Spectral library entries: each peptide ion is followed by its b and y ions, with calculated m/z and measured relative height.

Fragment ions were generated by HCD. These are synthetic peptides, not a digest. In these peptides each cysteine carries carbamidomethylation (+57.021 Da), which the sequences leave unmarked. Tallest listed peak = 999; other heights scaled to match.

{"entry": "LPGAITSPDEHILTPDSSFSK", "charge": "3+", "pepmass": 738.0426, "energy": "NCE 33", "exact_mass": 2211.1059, "msms": [[1659.79, 29, "y15"], [1572.75, 68, "y14"], [1475.70, 17, "y13"], [1360.67, 24, "y12"], [1231.63, 115, "y11"], [1118.55, 68, "b11"], [1094.57, 269, "y10"], [1050.02, 91, "y20++"], [1001.49, 264, "y19++"], [981.49, 999, "y9"], [972.98, 105, "y18++"], [937.46, 230, "y17++"], [916.46, 17, "b18++"], [880.92, 354, "y16++"], [872.94, 26, "b17++"], [868.40, 672, "y8"], [852.45, 146, "b9"], [830.40, 221, "y15++"], [786.88, 318, "y14++"], [767.36, 897, "y7"], [723.39, 33, "b14++"], [680.84, 105, "y12++"], [672.86, 59, "b13++"], [670.30, 54, "y6"], [640.37, 31, "b7"], [616.32, 310, "y11++"], [559.78, 700, "b11++"], [555.28, 368, "y5"], [553.33, 39, "b6"], [491.25, 15, "y9++"], [468.25, 113, "y4"], [452.29, 131, "b5"], [384.18, 27, "y7++"], [381.21, 148, "y3"], [339.20, 619, "b4"], [268.17, 173, "b3"], [234.14, 310, "y2"], [211.14, 204, "b2"], [147.11, 161, "y1"]]}

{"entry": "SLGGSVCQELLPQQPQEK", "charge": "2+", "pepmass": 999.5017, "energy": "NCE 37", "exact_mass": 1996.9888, "msms": [[1497.74, 18, "y12"], [1337.71, 16, "y11"], [1209.65, 27, "y10"], [1080.60, 37, "y9"], [967.52, 116, "y8"], [918.40, 14, "b9"], [899.44, 13, "y16++"], [854.44, 730, "y7"], [757.38, 26, "y6"], [629.33, 56, "y5"], [501.27, 999, "y4"], [404.21, 53, "y3"], [402.20, 39, "b5"], [315.17, 39, "b4"], [276.16, 97, "y2"], [258.14, 82, "b3"], [201.12, 73, "b2"], [147.11, 28, "y1"]]}

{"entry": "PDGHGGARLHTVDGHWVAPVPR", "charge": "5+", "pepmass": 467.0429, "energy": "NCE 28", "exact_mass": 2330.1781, "msms": [[824.48, 60, "y7"], [754.36, 222, "b15++"], [687.35, 25, "b20+++"], [685.83, 451, "b14++"], [657.32, 76, "b13++"], [642.35, 79, "y18+++"], [638.40, 335, "y6"], [621.97, 68, "b18+++"], [616.83, 44, "y11++"], [598.29, 42, "b17+++"], [567.30, 76, "y10++"], [565.27, 172, "b16+++"], [550.27, 61, "b11++"], [539.33, 926, "y5"], [509.78, 35, "y9++"], [503.24, 959, "b15+++"], [499.75, 92, "b10++"], [481.27, 19, "y8++"], [468.29, 999, "y4"], [457.56, 52, "b14+++"], [445.24, 22, "y12+++"], [438.55, 29, "b13+++"], [431.22, 24, "b9++"], [407.17, 19, "b4"], [371.24, 36, "y3"], [367.18, 58, "b11+++"], [333.50, 29, "b10+++"], [272.17, 200, "y2"], [270.17, 35, "y5++"], [234.65, 189, "y4++"], [213.09, 44, "b2"], [204.09, 44, "b4++"], [175.12, 61, "y1"]]}

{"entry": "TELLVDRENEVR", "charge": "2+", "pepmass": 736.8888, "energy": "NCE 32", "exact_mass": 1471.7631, "msms": [[1298.66, 62, "b11"], [1242.68, 5, "y10"], [1199.59, 316, "b10"], [1129.60, 6, "y9"], [1070.55, 43, "b9"], [1016.51, 12, "y8"], [956.50, 58, "b8"], [917.44, 11, "y7"], [827.46, 23, "b7"], [802.42, 34, "y6"], [686.36, 22, "y11++"], [671.36, 19, "b6"], [646.32, 69, "y5"], [621.84, 426, "y10++"], [600.30, 22, "b10++"], [565.30, 35, "y9++"], [556.33, 21, "b5"], [535.78, 5, "b9++"], [517.27, 109, "y4"], [508.76, 21, "y8++"], [459.23, 18, "y7++"], [457.27, 82, "b4"], [414.23, 15, "b7++"], [403.23, 28, "y3"], [401.71, 732, "y6++"], [344.18, 343, "b3"], [274.19, 999, "y2"], [231.10, 480, "b2"], [175.12, 459, "y1"]]}

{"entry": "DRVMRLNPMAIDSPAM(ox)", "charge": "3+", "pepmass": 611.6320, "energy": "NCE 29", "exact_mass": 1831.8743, "msms": [[834.42, 806, "b15++"], [798.90, 49, "b14++"], [750.38, 999, "b13++"], [706.86, 762, "b12++"], [649.35, 166, "b11++"], [592.80, 120, "b10++"], [557.29, 33, "b9++"], [443.24, 21, "b7++"], [421.18, 50, "y4"], [334.14, 421, "y3"], [237.09, 93, "y2"], [166.05, 715, "y1"]]}

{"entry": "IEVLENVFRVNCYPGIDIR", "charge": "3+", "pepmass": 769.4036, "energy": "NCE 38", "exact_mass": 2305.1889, "msms": [[1206.59, 24, "y10"], [1107.53, 33, "y9"], [1100.61, 6, "b9"], [1097.06, 31, "y18++"], [1032.54, 82, "y17++"], [993.48, 19, "y8"], [983.00, 103, "y16++"], [926.46, 94, "y15++"], [861.94, 87, "y14++"], [833.45, 33, "y7"], [804.92, 26, "y13++"], [755.39, 38, "y12++"], [681.85, 12, "y11++"], [670.39, 160, "y6"], [573.34, 22, "y5"], [455.29, 7, "b4"], [403.23, 24, "y3"], [342.20, 134, "b3"], [335.70, 13, "y6++"], [288.20, 999, "y2"], [243.13, 677, "b2"], [175.12, 179, "y1"]]}

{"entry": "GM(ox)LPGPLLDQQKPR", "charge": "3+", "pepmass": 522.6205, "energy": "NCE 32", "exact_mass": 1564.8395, "msms": [[997.58, 21, "y8"], [884.49, 81, "y7"], [771.41, 120, "y6"], [681.40, 194, "y12++"], [656.38, 96, "y5"], [624.86, 999, "y11++"], [576.33, 247, "y10++"], [569.28, 25, "b6"], [547.82, 243, "y9++"], [528.33, 29, "y4"], [499.29, 20, "y8++"], [442.75, 27, "y7++"], [400.27, 19, "y3"], [386.21, 18, "y6++"], [318.15, 102, "b3"], [272.17, 98, "y2"], [205.06, 519, "b2"], [175.12, 101, "y1"]]}

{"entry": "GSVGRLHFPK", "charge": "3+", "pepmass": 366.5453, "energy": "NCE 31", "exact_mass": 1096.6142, "msms": [[707.39, 52, "b7"], [520.80, 46, "y9++"], [477.29, 494, "y8++"], [457.25, 42, "b5"], [427.75, 934, "y7++"], [391.23, 204, "y3"], [354.20, 38, "b7++"], [244.17, 999, "y2"], [147.11, 280, "y1"], [145.06, 159, "b2"]]}